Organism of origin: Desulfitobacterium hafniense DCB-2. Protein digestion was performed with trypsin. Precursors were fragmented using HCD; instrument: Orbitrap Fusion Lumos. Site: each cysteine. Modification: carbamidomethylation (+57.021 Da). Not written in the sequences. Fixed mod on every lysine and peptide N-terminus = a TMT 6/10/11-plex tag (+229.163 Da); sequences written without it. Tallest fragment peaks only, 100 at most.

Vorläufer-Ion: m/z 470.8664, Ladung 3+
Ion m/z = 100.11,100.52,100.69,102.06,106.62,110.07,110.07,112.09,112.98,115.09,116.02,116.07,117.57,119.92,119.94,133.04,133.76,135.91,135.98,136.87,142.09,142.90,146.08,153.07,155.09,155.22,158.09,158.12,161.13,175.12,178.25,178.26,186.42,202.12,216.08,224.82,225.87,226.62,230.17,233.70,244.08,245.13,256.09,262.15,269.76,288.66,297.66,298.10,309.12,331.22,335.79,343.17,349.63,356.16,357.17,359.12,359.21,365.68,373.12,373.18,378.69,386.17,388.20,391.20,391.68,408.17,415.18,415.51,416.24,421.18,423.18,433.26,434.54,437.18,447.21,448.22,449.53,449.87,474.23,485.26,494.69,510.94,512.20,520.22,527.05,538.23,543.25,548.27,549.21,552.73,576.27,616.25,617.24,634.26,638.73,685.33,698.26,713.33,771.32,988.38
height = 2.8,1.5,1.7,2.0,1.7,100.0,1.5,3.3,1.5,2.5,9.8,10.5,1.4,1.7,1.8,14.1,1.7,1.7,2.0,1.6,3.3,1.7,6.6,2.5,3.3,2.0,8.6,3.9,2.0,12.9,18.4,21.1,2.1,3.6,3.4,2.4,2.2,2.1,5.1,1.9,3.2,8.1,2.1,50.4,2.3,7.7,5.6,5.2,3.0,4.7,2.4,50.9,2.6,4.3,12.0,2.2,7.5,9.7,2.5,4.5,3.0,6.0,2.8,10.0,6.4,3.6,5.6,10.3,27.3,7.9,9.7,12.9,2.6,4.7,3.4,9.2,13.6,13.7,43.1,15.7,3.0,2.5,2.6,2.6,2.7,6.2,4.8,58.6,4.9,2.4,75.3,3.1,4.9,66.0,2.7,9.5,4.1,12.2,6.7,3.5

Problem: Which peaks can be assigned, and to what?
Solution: 102.06 -> Imm-E, 110.07 -> Imm-H, 112.09 -> Imm-R-NH3, 133.04 -> Imm-C(cam), 158.09 -> y1-NH3, 175.12 -> y1, 230.17 -> tag ion, 245.13 -> y2-NH3, 262.15 -> y2, 298.10 -> internal CH, 331.22 -> a1, 349.63 -> y5++, 357.17 -> b4++, 359.21 -> b1, 373.18 -> y3-H2O, 391.20 -> y3, 416.24 -> b2, 437.18 -> b5++, 449.53 -> precursor-CH4SO+++, 449.87 -> precursor-CH4SO+++ isotope, 474.23 -> y4-CH4SO, 520.22 -> y4-H2O, 538.23 -> y4, 548.27 -> a3, 576.27 -> b3, 634.26 -> y5-CH4SO, 685.33 -> a4, 698.26 -> y5, 713.33 -> b4, 771.32 -> y6-CH4SO, 988.38 -> y8-CH4SO

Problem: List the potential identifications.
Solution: EGCHCM(ox)ESR
Confidence in the match: secure

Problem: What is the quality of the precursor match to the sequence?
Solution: The m/z should be 470.8636 in theory, so the error is +6.0 ppm.